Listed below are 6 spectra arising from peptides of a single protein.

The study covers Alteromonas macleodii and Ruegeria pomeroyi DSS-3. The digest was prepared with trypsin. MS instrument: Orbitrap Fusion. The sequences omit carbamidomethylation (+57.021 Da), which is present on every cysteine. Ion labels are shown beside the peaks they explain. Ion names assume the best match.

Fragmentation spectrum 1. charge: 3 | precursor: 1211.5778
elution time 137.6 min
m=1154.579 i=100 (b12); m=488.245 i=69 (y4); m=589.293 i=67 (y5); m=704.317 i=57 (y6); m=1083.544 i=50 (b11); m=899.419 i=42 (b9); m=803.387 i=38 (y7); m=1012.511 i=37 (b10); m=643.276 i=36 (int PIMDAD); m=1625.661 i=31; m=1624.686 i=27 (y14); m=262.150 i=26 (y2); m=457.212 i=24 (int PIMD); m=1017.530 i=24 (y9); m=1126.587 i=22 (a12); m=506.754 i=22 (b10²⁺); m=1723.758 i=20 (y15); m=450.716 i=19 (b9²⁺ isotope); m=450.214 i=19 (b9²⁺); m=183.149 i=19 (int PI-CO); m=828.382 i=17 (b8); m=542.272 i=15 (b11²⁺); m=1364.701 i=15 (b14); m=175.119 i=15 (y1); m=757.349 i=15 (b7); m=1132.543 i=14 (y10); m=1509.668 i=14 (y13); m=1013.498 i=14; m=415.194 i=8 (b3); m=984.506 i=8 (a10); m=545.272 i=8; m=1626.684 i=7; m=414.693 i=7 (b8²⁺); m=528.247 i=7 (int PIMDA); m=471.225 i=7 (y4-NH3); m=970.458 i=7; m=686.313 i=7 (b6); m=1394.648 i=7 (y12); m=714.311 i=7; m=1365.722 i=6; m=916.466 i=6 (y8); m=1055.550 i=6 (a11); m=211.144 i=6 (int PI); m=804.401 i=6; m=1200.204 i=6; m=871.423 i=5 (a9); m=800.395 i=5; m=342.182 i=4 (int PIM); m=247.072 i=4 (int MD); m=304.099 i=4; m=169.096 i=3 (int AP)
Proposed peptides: {"REEAEAAAALAAPIMDADIVDDDFDTLVDTPESR": "very likely, 90%"}

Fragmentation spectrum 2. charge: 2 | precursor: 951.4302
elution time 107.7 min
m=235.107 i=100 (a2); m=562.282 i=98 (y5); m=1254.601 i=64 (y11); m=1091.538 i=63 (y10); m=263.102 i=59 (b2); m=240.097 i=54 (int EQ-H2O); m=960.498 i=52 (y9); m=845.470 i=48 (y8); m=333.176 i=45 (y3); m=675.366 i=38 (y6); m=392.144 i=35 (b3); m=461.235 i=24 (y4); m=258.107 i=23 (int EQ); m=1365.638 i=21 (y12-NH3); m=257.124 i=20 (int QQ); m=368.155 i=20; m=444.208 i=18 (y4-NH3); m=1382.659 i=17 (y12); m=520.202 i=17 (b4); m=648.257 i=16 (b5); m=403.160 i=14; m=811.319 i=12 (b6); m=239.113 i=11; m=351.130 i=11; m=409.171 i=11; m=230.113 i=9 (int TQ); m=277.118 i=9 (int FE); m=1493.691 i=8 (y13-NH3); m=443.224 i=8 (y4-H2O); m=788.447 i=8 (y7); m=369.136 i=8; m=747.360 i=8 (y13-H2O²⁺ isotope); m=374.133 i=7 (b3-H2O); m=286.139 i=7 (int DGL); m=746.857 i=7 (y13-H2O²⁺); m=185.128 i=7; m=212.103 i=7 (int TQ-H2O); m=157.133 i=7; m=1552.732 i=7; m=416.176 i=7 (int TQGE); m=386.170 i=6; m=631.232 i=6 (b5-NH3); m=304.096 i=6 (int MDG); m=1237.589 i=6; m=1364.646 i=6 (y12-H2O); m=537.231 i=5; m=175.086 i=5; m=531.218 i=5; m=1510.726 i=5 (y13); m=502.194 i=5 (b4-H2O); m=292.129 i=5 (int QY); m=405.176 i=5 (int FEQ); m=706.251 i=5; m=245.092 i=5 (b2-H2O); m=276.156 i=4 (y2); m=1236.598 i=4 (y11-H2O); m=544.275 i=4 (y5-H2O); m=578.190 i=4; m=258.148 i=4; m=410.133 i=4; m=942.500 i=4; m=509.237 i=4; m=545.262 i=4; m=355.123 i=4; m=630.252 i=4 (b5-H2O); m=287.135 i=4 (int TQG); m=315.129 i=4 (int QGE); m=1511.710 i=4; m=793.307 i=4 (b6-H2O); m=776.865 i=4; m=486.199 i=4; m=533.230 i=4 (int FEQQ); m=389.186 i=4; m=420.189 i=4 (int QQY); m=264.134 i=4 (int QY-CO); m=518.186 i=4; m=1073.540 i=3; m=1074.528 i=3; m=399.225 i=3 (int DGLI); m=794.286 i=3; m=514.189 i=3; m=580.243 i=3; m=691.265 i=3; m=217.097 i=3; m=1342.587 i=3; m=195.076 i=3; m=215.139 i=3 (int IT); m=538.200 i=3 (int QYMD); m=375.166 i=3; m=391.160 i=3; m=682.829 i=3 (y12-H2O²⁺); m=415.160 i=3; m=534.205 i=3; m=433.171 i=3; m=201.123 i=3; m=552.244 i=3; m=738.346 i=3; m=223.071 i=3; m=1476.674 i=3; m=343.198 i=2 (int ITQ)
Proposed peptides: {"DFEQQYMDGLITQGEK": "near certain, 99%"}

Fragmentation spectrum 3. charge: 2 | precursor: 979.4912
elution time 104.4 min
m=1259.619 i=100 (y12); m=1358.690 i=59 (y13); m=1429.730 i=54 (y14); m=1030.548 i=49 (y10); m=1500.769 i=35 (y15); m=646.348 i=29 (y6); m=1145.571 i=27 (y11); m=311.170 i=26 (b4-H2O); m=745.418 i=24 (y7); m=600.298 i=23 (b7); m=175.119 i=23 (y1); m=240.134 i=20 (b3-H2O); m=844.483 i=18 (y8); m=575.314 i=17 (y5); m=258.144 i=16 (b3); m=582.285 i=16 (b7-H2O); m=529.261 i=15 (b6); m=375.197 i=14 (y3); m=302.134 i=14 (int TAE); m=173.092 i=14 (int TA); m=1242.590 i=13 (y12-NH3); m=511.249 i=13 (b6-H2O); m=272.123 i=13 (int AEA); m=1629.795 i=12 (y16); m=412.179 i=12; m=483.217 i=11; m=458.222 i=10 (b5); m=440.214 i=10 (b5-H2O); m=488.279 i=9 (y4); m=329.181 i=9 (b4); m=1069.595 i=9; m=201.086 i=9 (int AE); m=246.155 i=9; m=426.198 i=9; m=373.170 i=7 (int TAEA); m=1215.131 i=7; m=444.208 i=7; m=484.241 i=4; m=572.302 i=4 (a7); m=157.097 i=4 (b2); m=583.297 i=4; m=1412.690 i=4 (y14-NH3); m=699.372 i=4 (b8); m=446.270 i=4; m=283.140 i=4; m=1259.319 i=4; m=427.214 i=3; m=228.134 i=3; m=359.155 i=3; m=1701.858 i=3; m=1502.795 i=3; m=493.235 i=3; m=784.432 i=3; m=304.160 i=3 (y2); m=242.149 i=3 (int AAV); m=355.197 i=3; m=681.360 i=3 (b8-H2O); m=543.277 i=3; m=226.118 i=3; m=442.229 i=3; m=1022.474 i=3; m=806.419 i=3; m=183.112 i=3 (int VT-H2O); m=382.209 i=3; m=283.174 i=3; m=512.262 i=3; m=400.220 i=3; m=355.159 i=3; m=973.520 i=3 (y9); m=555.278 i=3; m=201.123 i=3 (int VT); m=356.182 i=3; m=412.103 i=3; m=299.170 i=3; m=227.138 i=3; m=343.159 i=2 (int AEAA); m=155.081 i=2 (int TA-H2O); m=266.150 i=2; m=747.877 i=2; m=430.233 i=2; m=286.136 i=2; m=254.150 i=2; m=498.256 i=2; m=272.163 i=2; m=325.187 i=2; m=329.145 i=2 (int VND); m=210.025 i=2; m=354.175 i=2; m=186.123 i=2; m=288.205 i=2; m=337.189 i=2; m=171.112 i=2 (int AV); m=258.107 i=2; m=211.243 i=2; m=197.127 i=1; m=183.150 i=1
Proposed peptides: {"GVTAEAAVNDGEVVASLAER": "near certain, 99%"}

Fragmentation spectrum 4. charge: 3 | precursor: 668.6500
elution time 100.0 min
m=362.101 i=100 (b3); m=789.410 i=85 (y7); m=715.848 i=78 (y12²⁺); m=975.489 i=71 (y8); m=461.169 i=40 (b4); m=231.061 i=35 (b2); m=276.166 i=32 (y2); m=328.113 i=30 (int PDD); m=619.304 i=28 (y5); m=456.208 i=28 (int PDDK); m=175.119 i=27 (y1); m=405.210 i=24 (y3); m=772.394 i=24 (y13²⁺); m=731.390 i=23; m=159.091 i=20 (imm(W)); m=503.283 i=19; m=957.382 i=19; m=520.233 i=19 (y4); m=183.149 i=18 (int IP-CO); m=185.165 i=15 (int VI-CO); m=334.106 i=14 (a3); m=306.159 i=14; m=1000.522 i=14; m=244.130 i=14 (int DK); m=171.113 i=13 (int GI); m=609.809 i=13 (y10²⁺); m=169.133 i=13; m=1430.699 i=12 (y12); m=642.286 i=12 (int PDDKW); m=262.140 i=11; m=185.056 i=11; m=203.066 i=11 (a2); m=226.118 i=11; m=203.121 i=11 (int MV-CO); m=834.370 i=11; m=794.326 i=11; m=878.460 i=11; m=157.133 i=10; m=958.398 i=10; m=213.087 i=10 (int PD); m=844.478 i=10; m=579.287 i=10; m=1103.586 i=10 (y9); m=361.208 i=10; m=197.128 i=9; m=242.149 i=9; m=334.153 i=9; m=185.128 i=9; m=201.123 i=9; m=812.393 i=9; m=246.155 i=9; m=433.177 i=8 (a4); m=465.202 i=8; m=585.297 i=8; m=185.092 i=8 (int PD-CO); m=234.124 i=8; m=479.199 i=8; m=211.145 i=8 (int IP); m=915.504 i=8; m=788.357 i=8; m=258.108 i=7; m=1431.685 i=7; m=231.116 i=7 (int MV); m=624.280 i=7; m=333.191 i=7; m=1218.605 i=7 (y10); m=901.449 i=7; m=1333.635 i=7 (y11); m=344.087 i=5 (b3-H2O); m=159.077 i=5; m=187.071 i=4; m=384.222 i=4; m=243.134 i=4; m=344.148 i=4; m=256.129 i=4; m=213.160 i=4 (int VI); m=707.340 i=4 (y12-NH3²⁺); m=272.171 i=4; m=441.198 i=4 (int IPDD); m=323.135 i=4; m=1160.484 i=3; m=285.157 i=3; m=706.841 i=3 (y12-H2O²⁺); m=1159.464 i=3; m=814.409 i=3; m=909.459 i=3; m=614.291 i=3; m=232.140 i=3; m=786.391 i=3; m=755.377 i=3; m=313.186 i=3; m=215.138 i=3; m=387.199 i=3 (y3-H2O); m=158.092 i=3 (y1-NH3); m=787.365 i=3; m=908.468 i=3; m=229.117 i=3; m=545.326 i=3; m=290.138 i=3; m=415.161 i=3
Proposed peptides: {"DDMVIPDDKWGIVDETR": "near certain, 99%"}

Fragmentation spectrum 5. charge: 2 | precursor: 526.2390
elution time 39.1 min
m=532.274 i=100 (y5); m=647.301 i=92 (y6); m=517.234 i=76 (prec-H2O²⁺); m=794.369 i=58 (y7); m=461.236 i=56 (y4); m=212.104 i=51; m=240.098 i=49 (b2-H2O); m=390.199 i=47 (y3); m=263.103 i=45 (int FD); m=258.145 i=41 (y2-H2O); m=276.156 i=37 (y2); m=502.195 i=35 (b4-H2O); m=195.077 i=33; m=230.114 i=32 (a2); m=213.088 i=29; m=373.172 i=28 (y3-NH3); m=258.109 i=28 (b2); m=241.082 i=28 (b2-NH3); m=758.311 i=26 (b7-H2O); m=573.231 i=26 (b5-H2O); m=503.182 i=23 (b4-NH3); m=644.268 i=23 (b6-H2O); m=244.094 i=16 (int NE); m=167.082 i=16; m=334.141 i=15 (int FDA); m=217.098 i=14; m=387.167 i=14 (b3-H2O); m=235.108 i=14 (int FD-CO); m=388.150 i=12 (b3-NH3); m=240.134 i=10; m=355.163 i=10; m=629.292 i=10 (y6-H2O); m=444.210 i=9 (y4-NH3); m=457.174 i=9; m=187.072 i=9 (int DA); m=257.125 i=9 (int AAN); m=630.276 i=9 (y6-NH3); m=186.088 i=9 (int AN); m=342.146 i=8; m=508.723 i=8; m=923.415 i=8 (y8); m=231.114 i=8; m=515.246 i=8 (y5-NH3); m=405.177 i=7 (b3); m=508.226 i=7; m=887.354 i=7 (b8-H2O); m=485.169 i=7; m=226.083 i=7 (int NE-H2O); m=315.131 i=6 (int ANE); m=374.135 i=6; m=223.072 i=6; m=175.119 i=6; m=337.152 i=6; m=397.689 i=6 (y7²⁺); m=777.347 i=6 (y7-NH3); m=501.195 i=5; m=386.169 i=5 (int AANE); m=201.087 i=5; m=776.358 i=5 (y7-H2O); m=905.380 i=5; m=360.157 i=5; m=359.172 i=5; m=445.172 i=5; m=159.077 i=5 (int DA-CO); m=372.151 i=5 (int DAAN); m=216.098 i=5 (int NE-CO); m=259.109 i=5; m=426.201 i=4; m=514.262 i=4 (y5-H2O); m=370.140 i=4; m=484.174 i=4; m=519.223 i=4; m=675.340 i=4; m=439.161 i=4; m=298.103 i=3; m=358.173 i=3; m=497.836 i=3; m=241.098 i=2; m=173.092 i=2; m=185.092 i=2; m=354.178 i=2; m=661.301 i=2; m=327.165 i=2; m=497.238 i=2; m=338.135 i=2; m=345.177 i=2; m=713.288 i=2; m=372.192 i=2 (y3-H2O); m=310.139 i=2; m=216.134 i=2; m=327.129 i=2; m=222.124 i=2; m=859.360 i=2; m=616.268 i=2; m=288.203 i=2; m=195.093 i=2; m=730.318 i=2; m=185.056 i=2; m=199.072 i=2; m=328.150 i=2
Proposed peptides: {"QEFDAANEK": "near certain, 99%"}

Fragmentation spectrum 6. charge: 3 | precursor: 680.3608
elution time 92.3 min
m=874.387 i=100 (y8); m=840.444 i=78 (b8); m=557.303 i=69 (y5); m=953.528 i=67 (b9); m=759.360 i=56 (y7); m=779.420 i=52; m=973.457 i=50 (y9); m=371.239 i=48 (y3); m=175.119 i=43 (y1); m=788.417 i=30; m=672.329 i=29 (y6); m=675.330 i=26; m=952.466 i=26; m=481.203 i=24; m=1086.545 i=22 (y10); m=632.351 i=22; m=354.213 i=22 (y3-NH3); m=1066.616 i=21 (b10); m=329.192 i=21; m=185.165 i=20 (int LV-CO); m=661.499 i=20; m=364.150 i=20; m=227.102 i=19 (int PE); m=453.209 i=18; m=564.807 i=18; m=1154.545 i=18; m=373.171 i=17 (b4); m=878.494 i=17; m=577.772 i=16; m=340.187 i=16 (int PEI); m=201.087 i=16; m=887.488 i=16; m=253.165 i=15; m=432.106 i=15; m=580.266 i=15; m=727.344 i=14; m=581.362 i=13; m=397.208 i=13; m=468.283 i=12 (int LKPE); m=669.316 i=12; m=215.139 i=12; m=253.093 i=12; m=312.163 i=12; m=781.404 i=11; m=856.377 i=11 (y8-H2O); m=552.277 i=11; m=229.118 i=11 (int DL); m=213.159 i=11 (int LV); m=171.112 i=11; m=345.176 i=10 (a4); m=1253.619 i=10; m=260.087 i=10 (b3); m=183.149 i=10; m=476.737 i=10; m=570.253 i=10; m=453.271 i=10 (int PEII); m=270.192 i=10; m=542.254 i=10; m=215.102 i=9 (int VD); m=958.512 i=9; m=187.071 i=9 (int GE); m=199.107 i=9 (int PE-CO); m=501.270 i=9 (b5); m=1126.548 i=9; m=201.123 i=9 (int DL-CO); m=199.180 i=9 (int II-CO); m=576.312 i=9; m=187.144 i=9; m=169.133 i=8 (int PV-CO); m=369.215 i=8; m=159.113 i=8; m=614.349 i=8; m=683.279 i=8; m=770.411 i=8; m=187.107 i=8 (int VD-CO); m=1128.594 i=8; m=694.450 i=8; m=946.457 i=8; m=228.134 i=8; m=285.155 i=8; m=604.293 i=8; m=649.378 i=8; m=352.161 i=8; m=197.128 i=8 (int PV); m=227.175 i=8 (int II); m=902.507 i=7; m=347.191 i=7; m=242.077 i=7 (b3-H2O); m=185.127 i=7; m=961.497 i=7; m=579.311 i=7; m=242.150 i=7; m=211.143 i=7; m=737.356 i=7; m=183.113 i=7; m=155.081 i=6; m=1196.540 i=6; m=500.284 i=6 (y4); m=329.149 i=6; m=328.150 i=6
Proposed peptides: {"GSDLKPEIILVDSDGEPVR": "near certain, 99%"}

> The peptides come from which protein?
DNA-directed RNA polymerase subunit beta' (rpoC, Q5LMQ6, Ruegeria pomeroyi).

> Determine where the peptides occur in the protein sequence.
DDMVIPDDKWGIVDETR (643-659), DFEQQYMDGLITQGEK (664-679), GVTAEAAVNDGEVVASLAER (816-835), GSDLKPEIILVDSDGEPVR (1066-1084), QEFDAANEK (1278-1286), REEAEAAAALAAPIMDADIVDDDFDTLVDTPESR (1379-1412).

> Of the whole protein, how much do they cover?
115 of the 1413 residues, or 8%.